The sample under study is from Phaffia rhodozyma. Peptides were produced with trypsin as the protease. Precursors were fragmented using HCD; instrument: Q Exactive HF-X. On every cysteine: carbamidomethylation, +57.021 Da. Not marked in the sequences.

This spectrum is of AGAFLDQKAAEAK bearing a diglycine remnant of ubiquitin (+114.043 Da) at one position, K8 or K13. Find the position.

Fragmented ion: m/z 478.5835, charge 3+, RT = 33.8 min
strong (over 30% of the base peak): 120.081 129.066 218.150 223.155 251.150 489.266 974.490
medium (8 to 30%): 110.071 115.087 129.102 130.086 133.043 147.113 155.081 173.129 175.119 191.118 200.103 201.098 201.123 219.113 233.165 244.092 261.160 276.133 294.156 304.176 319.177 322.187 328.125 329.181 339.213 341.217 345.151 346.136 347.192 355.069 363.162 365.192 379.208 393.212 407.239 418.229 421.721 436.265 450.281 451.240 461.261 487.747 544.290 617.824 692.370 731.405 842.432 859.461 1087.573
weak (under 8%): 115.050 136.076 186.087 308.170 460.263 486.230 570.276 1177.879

The modification is on K8: AGAFLDQK[GG]AAEAK. Ion(s) y1+ at 147.113, y2+ at 218.150 and y5+ at 489.266: match for K8, no match for K13.

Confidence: very strong
Assigned peaks: 120.081 immonium F, 218.150 y2+, 129.066 b2+, 489.266 y5+, 974.490 y8+, 200.103 b3+, 129.102 y1-H2O+, 147.113 y1+, 276.133 internal GAF, 191.118 internal AF-CO, 418.229 y4+, 233.165 internal FL-CO, 219.113 internal AF, 731.405 y6+, 201.123 y2-NH3+, 130.086 y1-NH3+, 261.160 internal FL, 329.181 y3-H2O+, 244.092 internal DQ, 842.432 y7-NH3+, 859.461 y7+, 617.824 y10++, 487.747 y8++, 421.721 y7-NH3++, 347.192 y3+, 486.230 internal DQK[GG]